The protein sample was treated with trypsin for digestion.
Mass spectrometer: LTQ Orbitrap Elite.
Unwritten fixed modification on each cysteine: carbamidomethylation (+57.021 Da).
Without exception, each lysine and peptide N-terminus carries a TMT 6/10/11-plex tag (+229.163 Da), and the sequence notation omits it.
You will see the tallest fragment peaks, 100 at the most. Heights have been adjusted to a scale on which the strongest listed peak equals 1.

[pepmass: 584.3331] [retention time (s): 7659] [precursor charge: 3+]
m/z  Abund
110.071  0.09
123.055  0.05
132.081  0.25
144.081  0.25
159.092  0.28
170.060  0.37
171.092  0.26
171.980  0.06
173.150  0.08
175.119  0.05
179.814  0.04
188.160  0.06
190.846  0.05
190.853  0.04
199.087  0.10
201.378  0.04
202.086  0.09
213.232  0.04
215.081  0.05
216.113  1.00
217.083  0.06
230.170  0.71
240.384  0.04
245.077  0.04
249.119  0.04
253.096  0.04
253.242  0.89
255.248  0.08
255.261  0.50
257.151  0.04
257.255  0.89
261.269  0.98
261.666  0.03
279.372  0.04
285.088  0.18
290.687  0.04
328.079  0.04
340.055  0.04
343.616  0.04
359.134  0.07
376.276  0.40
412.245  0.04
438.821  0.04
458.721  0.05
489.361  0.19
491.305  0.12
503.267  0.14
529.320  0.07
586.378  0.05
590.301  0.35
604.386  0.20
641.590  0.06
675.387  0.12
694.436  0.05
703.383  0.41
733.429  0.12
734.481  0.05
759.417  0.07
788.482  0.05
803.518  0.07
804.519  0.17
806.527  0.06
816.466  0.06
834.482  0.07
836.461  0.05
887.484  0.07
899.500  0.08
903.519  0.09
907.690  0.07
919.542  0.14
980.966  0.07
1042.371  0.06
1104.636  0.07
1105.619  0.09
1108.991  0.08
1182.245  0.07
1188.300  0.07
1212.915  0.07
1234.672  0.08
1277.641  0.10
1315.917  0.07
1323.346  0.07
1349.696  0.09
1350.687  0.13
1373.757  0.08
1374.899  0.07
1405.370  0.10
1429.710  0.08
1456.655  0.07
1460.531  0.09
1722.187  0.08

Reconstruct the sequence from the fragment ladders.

From precursor m/z 584.3331 and charge 3+, the neutral mass comes to 1749.977 Da.

From a start of water plus a proton (19.018), the y ions read from the C-terminal end:
y1 376.276: +357.258 = K(+229.16)
y2 489.361: +113.085 = L/I
y3 604.386: +115.025 = D
y4 733.429: +129.043 = E
y5 834.482: +101.053 = T
How far from the last y ion to MH+? 916.50 = residues not identified by this step

From the N-terminus, the b series, with one proton (1.007) as its origin:
b 503.267: +502.260 = tentatively C(+57.02) + L/I, or S + W, after taking off the terminal +229.16, order unknown
b 590.301: +87.034 = S
b 703.383: +113.082 = L/I
b 816.466: +113.083 = L/I

Between the cleavages of b 816.466 and y 834.482, by the precursor mass: 101.04 = T

From these steps alone: [gap 502.260]SLLTTEDLK. I and L are not distinguished.

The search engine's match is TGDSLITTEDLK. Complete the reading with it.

Gap 502.260 -> [TMT6plex]-TGD (502.259)
Its calculated mass is 1749.977 Da, and the precursor gives 1749.977.

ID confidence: firm, 99%
Marked peaks: tag ion 230.170 | b5 703.383 | y1 376.276 | b4 590.301 | y3 604.386 | y2 489.361 | b3 503.267 | y4 733.429 | a5 675.387 | b7-H2O 899.500 | y5 834.482 | b6 816.466 | y3-H2O 586.378